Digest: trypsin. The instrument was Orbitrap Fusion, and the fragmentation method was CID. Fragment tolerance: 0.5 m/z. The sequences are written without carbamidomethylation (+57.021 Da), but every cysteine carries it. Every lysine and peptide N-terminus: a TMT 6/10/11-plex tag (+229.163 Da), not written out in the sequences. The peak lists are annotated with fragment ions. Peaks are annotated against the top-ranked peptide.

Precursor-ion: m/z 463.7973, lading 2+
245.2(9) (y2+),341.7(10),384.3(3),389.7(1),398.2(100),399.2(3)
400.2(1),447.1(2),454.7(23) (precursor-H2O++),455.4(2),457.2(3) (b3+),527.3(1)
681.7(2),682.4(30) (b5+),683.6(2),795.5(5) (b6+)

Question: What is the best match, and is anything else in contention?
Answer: GLGPQLL (99%)

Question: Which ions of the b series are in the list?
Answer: b3, b5 and b6.

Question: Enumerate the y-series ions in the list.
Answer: y2.